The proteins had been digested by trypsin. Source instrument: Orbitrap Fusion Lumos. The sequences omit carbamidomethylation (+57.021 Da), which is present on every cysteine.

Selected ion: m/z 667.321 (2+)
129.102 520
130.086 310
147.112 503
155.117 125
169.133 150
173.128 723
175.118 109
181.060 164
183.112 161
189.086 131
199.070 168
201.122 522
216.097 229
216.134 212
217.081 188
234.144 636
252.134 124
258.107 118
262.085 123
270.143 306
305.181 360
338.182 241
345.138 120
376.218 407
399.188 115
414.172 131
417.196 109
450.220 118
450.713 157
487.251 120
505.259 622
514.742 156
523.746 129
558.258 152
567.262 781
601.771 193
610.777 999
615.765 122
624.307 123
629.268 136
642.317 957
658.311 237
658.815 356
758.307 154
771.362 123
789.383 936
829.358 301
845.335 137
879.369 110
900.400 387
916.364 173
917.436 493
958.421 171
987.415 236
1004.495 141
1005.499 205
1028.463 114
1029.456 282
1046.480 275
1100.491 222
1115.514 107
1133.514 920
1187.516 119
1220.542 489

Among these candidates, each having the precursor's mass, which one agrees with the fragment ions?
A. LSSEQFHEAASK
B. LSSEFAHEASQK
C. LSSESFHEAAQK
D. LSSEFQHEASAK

A

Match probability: 99%
Peak identities:
129.10  y1-18
130.09  y1-17
147.11  y1
173.13  a2
183.11  b2-18
189.09  internal SE-28
199.07  internal SE-18
201.12  b2
216.13  y2-18
217.08  internal SE
234.14  y2
258.11  internal EQ
270.14  b3-18
305.18  y3
345.14  internal SEQ
376.22  y4
399.19  b4-18
414.17  internal FHE
417.20  b4
450.22  y8-18^2
450.71  y8-17^2
487.25  y5-18
505.26  y5
514.74  y9-18^2
523.75  y9^2
558.26  y10-18^2
567.26  y10^2
601.77  y11-18^2
610.78  y11^2
624.31  y6-18
642.32  y6
658.31  p-18^2
658.82  p-18^2 13C
789.38  y7
917.44  y8
958.42  b8
1029.46  b9
1046.48  y9
1100.49  b10
1115.51  y10-18
1133.51  y10
1187.52  b11
1220.54  y11